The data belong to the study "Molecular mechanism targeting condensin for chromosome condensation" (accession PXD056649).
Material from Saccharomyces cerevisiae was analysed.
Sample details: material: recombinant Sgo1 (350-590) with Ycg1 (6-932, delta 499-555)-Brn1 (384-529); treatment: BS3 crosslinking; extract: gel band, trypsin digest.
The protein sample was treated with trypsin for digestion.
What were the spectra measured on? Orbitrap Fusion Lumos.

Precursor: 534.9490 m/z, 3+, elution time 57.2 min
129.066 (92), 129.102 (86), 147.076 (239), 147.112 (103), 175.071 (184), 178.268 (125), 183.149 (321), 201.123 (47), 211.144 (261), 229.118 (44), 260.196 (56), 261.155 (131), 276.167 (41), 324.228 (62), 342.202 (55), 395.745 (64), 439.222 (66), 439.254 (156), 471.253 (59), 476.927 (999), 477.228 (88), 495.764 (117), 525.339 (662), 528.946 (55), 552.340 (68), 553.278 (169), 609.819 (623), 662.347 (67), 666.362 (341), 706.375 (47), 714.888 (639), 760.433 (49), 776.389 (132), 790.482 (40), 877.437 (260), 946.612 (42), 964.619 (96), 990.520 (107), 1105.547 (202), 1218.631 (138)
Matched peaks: 129.102 [y1-H2O], 147.076 [a2], 147.112 [y1], 175.071 [b2], 183.149 [int PL-CO], 201.123 [int LD-CO], 211.144 [int PL], 229.118 [int LD], 261.155 [y2], 324.228 [int PLL], 342.202 [int LLD], 439.222 [y7++], 439.254 [int PLLD], 476.927 [y12+++], 477.228 [y4], 495.764 [y8++], 528.946 [precursor-H2O+++], 552.340 [int PLLDI], 553.278 [y9++], 609.819 [y10++], 662.347 [y5], 666.362 [y11++], 706.375 [y12-NH3++], 714.888 [y12++], 776.389 [y6], 877.437 [y7], 990.520 [y8], 1105.547 [y9], 1218.631 [y10]
Candidate sequences:
1. SSPLLDITNK[Carbamidomethyl]SENK (highly likely)
Elemental formula: C67H115N19O26; Bonds covered: 11 of 13; Order not shown by the fragments: S11-E12